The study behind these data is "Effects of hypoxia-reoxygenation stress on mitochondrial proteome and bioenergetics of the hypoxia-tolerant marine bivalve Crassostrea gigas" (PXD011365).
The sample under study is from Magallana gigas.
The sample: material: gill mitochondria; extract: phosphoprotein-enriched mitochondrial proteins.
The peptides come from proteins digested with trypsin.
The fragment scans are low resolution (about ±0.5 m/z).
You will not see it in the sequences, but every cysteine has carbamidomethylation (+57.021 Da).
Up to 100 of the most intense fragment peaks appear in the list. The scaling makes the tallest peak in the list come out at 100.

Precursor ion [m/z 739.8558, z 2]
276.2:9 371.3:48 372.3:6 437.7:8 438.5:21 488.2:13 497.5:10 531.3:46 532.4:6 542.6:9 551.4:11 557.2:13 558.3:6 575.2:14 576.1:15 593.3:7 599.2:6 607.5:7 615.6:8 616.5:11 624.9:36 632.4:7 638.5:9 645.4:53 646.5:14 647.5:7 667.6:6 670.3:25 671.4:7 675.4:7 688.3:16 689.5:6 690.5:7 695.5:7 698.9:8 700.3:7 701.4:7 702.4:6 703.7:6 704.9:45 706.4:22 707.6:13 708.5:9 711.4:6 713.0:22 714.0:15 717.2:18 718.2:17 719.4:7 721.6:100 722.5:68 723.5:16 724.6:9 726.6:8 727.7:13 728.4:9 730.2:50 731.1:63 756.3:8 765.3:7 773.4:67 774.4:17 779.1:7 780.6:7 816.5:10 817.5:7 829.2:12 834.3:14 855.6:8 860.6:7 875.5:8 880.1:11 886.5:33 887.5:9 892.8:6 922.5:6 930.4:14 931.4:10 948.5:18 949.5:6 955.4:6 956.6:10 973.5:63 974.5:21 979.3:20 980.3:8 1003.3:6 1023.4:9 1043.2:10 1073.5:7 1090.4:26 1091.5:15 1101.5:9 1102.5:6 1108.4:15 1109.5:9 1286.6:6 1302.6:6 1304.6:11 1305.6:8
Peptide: ETFQSLQNCPVR (confidence 0.99)
Elemental formula: C62H99N19O21S | Mass error: -0.9 ppm | Intensity explained: 46% | Precursor neutral mass: 1477.697 Da
Peak labels:
- 773.4: y_6
- 973.5: y_8
- 731.1: parent-H2O++
- 645.4: y_5
- 371.3: y_3
- 531.3: y_4
- 624.9: y_10++
- 886.5: y_7
- 1090.4: b_9-H2O
- 706.4: b_6
- 974.5: y_8 M+1
- 948.5: b_8
- 774.4: y_6 M+1
- 688.3: b_6-H2O
- 1108.4: b_9
- 930.4: b_8-H2O
- 834.3: b_7
- 646.5: y_5 M+1
- 575.2: b_5-H2O
- 488.2: b_4-H2O
- 1304.6: b_11
- 551.4: y_9++
- 816.5: b_7-H2O
- 1109.5: b_9 M+1
- 1101.5: y_9
- 887.5: y_7 M+1
- 1305.6: b_11 M+1
- 756.3: y_6-NH3
- 593.3: b_5
- 675.4: y_11++
- 532.4: y_4 M+1
- 949.5: b_8 M+1
- 372.3: y_3 M+1
- 1102.5: y_9 M+1
- 1286.6: b_11-H2O